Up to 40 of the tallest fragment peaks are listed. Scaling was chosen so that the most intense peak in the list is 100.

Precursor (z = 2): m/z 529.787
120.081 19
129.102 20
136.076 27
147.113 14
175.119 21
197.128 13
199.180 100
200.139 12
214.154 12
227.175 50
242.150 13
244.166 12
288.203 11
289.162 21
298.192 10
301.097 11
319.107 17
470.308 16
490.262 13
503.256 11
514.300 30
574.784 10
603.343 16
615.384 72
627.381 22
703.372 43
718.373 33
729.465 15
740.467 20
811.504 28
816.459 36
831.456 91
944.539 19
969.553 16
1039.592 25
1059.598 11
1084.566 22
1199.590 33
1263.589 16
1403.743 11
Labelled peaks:
y1 +R	175.119
y2 +I	288.203
y4 +PE	514.300
y5 +I	627.381
y6 +I	740.467
y7 +A	811.504
b3 +C[+57.0215]SA	319.107
b3-H2O	301.097
Best match: C[+57.0215]SAIIPEIR
Estimated probability: 0.99
Intensity explained: 16%; Cleavages seen: 6 of 8; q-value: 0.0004; Precursor neutral mass: 1057.559 Da; Residues whose order the peaks leave open: C1-S2, P6-E7

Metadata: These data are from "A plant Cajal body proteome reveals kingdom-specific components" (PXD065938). The material is from Nicotiana benthamiana. Proteins were cut into peptides with trypsin. Fragment peaks have been charge-reduced to 1+ wherever their charge could be determined.